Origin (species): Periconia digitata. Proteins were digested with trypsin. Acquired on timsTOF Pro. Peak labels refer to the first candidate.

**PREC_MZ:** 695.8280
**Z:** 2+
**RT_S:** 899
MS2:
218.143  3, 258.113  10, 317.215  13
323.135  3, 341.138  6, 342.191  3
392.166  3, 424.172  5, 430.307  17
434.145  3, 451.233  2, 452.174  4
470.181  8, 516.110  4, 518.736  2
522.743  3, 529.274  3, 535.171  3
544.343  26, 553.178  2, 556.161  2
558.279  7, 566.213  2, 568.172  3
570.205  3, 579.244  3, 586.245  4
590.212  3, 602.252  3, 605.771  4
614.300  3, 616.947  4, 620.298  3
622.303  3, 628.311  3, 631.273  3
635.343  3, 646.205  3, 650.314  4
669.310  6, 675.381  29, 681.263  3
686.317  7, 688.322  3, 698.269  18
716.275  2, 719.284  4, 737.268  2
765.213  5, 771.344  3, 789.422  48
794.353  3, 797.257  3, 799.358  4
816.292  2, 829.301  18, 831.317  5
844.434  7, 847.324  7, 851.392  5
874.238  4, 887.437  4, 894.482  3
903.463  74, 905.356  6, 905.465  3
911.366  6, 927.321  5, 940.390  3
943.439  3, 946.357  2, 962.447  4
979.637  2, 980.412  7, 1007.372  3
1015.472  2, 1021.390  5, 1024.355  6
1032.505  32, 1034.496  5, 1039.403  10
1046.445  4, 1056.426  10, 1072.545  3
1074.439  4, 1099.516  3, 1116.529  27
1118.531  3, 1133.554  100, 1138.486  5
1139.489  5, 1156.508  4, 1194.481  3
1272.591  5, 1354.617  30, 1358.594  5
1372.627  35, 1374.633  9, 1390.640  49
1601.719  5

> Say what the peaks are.
* 317.215 = y(3) +VAK
* 430.307 = y(4) +L
* 544.343 = y(5) +N
* 675.381 = y(6) +M
* 789.422 = y(7) +N
* 903.463 = y(8) +N
* 1032.505 = y(9) +E
* 1133.554 = y(10) +T
* 258.113 = b(2) +EQ
* 716.275 = b(6)
* 847.324 = b(7) +M
* 1074.439 = b(9) +NL
* 1015.472 = y(9)-NH3
* 1116.529 = y(10)-NH3
* 558.279 = y(10)-H2O 2+
* 622.303 = y(11)-H2O 2+
* 341.138 = b(3)-H2O
* 470.181 = b(4)-H2O
* 698.269 = b(6)-H2O
* 829.301 = b(7)-H2O
* 1056.426 = b(9)-H2O
* 1156.508 = b(10)-NH3
* 1046.445 = a(9)

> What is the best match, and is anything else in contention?
EQTENNMNLVAK (high)

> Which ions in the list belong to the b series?
b2, b6, b7 and b9.

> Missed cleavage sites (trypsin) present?
Zero.